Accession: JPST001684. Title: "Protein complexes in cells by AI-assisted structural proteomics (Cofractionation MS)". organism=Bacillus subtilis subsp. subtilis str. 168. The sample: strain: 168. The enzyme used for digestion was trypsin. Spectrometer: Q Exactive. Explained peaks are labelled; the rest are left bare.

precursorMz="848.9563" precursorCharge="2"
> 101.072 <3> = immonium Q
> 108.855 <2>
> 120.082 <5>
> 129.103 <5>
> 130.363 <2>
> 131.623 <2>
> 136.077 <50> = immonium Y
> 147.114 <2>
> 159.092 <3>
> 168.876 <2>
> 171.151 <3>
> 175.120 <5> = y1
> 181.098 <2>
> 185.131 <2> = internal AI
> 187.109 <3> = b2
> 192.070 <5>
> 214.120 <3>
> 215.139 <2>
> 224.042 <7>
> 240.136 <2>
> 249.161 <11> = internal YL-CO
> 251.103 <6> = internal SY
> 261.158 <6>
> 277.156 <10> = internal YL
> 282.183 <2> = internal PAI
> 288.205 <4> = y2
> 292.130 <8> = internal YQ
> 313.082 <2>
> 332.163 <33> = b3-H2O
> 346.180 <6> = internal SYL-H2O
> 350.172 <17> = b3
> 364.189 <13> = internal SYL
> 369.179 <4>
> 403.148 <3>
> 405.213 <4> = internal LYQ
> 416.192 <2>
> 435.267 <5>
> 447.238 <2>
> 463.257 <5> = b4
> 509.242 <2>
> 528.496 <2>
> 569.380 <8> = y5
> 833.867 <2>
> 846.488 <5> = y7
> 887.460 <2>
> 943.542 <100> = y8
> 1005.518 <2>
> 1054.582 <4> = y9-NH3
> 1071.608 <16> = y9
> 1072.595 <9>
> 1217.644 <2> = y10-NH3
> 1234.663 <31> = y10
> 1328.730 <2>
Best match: VSYLYQPYNPAILR
Conf.: 0.99
PTMs: none | Calculated monoisotopic mass: 1695.8984 Da | Mass error: -0.2 ppm | Explained intensity: 79% | Protein: Phosphoenolpyruvate-protein phosphotransferase (ptsI, P08838) | Location: 470-483 | Organism: Bacillus subtilis | Neutral mass: 1695.898 Da | Residues whose order the peaks leave open: V1-S2, Y8-N9, P10-I12